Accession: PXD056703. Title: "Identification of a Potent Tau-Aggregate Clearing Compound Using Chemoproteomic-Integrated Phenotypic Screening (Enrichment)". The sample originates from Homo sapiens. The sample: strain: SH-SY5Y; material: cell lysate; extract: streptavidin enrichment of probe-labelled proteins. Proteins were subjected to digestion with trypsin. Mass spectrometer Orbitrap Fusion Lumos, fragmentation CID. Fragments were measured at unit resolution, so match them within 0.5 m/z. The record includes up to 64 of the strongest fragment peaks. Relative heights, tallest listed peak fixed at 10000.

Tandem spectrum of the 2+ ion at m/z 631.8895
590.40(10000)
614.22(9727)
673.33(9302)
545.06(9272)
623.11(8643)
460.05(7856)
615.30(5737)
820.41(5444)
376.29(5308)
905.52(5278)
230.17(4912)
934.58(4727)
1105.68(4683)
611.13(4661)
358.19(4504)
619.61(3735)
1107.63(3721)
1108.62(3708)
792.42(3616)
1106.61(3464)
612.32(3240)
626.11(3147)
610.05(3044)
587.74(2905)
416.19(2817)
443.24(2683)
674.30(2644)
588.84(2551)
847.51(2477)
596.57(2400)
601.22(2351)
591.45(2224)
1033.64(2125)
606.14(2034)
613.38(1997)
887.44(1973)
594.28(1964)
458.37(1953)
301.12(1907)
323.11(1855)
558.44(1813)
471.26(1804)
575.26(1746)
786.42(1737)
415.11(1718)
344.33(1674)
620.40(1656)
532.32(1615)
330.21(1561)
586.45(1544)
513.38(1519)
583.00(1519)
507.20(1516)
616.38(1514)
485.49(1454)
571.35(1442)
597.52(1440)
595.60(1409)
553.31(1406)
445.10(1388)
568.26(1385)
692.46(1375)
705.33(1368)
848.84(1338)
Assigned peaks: y1 +K[+229.1629] (376.29); y3 +LT (590.40); y4 +D (705.33); y5 +S (792.42); y6 +L (905.52); b1 +[+229.1629]-Q (358.19); b2 +L (471.26); b3 +S (558.44); b4 +D (673.33); b5 +L (786.42); b6 +T (887.44); a1 (330.21); a2 (443.24); precursor-H2O^2 (623.11); y3 M+1 (591.45); b4 M+1 (674.30)
Best hit: [+229.1629]-QLSDLTK[+229.1629]
Match confidence: 0.80
Other candidates: [+229.1629]-GALDSITK[+229.1629] (0.20)
Another sequence also explains some of the peaks.
Measured neutral mass: 1261.764 Da